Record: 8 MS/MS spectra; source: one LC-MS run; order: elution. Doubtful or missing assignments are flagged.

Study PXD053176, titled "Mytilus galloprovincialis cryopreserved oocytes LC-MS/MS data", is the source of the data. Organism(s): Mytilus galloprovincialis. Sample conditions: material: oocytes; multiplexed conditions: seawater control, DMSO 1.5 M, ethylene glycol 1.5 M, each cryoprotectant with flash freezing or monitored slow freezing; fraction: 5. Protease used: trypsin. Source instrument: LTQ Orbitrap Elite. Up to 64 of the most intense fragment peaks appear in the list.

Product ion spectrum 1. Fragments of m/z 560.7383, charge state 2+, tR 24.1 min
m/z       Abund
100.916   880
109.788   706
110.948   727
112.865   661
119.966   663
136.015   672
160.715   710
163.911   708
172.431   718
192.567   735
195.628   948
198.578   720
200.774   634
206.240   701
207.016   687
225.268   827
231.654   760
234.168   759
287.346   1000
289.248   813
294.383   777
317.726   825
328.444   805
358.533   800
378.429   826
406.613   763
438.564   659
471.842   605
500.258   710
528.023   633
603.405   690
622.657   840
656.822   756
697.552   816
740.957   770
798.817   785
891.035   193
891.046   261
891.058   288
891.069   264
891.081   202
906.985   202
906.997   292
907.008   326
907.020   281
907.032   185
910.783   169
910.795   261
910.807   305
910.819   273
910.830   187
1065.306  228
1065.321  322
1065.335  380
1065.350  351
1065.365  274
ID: no confident match

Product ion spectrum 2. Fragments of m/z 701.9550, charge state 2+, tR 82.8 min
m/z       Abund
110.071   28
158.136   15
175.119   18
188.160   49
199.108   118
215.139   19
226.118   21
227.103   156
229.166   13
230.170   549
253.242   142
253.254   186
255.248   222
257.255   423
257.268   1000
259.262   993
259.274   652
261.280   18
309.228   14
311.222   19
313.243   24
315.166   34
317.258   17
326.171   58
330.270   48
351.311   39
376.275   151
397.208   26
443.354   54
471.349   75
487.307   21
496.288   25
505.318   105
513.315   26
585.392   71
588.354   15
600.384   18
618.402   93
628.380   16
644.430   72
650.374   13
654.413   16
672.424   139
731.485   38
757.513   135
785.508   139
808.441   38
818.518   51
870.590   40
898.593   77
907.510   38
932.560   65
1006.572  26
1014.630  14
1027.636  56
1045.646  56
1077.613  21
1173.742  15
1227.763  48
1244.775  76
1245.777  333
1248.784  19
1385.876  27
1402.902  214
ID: unidentified

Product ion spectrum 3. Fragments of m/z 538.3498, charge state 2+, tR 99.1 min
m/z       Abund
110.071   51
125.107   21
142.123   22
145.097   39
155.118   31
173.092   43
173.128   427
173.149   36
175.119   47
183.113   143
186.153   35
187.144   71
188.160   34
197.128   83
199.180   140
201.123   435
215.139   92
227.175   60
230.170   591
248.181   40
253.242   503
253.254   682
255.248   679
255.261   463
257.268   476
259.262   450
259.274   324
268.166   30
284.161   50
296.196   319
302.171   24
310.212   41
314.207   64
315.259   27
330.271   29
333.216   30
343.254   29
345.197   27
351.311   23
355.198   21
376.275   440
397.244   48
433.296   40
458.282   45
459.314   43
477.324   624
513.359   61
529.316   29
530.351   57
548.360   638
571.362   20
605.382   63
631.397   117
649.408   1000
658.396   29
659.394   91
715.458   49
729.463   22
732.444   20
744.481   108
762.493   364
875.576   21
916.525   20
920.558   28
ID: none found

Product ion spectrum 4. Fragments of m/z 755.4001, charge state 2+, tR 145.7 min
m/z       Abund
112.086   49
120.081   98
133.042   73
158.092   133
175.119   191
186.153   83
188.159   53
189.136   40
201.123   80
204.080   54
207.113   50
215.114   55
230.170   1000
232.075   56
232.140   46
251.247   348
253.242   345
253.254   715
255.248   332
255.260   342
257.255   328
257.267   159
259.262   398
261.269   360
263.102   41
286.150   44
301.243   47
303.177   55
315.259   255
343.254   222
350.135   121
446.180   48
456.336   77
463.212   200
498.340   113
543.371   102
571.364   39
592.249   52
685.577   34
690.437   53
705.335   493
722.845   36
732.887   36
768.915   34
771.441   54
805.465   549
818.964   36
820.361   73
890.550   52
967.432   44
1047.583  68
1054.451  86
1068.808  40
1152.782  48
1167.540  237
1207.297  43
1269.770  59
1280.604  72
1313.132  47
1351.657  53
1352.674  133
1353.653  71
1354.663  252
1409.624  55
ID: no confident match

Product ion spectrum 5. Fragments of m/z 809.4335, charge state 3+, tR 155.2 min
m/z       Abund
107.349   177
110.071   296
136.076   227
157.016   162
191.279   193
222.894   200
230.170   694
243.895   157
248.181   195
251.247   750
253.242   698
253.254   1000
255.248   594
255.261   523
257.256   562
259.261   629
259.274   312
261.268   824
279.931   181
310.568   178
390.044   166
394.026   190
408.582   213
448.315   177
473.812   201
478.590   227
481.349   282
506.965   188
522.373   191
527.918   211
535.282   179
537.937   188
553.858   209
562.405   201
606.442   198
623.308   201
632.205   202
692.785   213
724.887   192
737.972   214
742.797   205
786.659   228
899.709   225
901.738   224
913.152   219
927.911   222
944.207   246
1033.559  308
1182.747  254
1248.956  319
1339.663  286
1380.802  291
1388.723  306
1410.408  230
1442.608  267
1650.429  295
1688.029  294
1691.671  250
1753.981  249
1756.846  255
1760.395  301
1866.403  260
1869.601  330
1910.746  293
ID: (tmt)-MDFWLSLVGYAVGLGNIWR - doubtful
Fragment annotation:
- 136.076: imm. Y
- 230.170: cleaved tag
- 623.308: b3
- 1033.559: y18^2

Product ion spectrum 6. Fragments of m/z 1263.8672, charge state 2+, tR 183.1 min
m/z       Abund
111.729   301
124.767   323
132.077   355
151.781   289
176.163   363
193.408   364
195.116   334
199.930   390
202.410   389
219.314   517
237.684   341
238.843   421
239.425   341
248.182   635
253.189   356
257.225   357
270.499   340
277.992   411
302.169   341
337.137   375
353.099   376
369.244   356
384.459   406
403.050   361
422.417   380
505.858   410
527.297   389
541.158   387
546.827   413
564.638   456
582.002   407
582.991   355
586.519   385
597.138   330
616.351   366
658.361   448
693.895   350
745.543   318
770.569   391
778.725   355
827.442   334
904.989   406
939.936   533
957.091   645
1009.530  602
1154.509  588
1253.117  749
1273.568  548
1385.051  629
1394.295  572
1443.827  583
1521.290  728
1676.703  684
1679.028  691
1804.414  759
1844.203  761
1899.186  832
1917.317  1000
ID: no peptide assigned

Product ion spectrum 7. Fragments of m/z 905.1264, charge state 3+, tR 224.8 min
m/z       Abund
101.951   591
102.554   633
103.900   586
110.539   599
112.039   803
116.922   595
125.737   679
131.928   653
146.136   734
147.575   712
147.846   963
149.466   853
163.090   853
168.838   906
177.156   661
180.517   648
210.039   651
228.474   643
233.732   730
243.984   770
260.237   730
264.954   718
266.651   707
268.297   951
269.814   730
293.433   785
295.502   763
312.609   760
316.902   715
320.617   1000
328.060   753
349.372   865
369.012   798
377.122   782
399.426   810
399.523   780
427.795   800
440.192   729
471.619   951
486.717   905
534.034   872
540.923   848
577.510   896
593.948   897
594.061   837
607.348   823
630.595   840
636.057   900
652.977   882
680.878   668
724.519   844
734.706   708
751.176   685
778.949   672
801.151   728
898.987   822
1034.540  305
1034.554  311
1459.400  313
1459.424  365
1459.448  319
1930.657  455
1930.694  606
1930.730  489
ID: (tmt)-SQSNYNM(ox)SSPK(tmt)FDTFEK(tmt) - doubtful
Fragment annotation:
- 778.949: y9^2
- 1034.540: y13^2

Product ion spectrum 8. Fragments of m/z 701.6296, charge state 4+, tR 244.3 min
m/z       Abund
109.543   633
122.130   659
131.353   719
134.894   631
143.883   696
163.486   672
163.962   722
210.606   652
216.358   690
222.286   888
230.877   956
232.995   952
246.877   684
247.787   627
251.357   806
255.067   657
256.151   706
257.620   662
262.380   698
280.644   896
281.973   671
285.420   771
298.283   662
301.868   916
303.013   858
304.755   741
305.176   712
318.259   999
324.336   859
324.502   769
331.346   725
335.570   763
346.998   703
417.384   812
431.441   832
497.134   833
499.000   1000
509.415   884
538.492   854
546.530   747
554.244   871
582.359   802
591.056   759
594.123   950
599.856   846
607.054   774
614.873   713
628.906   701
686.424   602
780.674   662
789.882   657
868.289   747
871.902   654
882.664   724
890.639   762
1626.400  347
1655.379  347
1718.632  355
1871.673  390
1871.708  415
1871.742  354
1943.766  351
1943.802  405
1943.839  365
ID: not identified